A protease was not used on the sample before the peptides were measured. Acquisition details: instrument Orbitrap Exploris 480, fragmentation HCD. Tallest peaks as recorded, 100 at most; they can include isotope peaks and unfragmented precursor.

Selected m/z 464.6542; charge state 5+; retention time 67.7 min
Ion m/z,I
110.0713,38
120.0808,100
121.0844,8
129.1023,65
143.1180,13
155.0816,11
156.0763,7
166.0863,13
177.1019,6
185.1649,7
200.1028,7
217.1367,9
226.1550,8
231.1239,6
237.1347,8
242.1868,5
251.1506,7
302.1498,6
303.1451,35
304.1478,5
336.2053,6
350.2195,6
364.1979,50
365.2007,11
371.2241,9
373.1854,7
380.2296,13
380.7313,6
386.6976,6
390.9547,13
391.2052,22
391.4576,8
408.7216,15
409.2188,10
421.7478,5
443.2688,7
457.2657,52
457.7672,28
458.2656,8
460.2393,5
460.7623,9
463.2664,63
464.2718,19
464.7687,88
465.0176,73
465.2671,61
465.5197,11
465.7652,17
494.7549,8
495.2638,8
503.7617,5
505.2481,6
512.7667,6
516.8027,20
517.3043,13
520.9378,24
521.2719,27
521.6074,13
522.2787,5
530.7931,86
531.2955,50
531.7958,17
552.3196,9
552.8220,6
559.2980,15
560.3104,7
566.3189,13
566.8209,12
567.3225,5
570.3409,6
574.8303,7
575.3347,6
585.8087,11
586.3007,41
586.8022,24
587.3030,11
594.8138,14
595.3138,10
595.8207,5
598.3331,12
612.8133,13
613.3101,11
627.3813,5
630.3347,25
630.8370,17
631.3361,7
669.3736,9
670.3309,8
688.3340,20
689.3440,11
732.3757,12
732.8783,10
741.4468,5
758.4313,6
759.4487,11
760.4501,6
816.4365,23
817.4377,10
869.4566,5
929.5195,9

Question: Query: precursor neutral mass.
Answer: Subtract 1.00728 from the m/z and multiply the result by 5: 2318.235 Da.

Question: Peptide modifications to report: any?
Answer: Yes, this peptide carries acetylation on the N-terminus.

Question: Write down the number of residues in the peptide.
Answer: Residue count: 21.

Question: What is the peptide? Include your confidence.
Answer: {"(+42.01)-ALHVPKAPGFAQMLKEGAKHF": "almost certain"}

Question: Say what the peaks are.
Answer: 110.0713 imm(H); 120.0808 imm(F); 121.0844 imm(F)+i; 155.0816 internal PG; 166.0863 y(1); 200.1028 internal AQ; 226.1550 internal PK; 237.1347 internal HV; 242.1868 internal LK; 251.1506 internal LH; 302.1498 internal PGF; 303.1451 y(2); 304.1478 y(2)+i; 336.2053 a(3); 350.2195 internal LHV; 364.1979 b(3); 365.2007 b(3)+i; 371.2241 b(7)-H2O²⁺; 373.1854 internal APGF; 380.2296 b(7)²⁺; 380.7313 b(7)²⁺+i; 408.7216 y(7)²⁺; 457.2657 b(9)²⁺; 457.7672 b(9)²⁺+i; 458.2656 b(9)²⁺+2i; 520.9378 y(14)³⁺; 521.2719 y(14)³⁺+i; 521.6074 y(14)³⁺+2i; 559.2980 y(5); 566.3189 b(11)²⁺; 566.8209 b(11)²⁺+i; 567.3225 b(11)²⁺+2i; 585.8087 y(10)-H2O²⁺; 586.3007 y(10)-NH3²⁺; 586.8022 y(10)-NH3²⁺+i; 587.3030 y(10)-NH3²⁺+2i; 594.8138 y(10)²⁺; 595.3138 y(10)²⁺+i; 595.8207 y(10)²⁺+2i; 598.3331 internal PKAPGF; 630.3347 y(11)²⁺; 630.8370 y(11)²⁺+i; 631.3361 y(11)²⁺+2i; 670.3309 y(6)-H2O; 732.3757 y(13)²⁺; 732.8783 y(13)²⁺+i; 741.4468 b(7)-H2O; 759.4487 b(7); 760.4501 b(7)+i; 816.4365 y(7); 817.4377 y(7)+i; 929.5195 y(8)

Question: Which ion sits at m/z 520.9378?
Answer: What appears at m/z 520.9378 is y(14)³⁺, namely the last 14 residues (PGFAQMLKEGAKHF), charge 3+.

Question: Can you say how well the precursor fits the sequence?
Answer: Error -0.5 ppm vs. calculated m/z 464.6544.

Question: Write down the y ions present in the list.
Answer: y1, y2, y5, y7, y8, y10, y11, y13 and y14.

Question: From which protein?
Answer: T-complex protein 1 subunit theta (CCT8, P50990, Homo sapiens), residues 2 to 22.